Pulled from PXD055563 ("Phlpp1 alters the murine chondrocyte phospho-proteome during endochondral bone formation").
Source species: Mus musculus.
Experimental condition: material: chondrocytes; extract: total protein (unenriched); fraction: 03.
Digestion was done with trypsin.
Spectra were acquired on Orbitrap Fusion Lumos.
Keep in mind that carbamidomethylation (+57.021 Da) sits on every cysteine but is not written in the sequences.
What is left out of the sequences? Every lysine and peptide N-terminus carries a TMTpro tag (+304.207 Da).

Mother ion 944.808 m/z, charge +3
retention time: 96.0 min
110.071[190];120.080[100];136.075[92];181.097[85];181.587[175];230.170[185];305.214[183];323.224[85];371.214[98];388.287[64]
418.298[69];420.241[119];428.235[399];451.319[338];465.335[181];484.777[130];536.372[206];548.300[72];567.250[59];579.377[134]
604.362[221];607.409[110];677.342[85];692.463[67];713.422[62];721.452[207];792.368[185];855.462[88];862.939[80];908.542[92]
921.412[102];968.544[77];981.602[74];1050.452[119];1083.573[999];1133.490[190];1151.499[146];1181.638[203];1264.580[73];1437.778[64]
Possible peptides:
- DQEDEETIMPSPTFSELQK (99%)
Elemental formula: C110[13C]14H196N24[15N]4O44S
Calculated monoisotopic mass: 2831.4032 Da
Explained intensity: 33%
Bond coverage: 13 of 18
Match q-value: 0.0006
Protein: Paternally-expressed gene 3 protein (Peg3, Q3URU2)
Position in protein: 410-428
Measured neutral mass: 2831.402 Da
Fragment matches: y1 at 451.319; b7-H2O at 1133.490; b4 at 792.368; intact tag at 305.214; b7 at 1151.499; y2 at 579.377; b1 at 420.241; b6 at 1050.452; b5 at 921.412; imm F at 120.080; y5 at 908.542; b3 at 677.342; b8 at 1264.580; b2 at 548.300; y3 at 692.463; y10 at 1437.778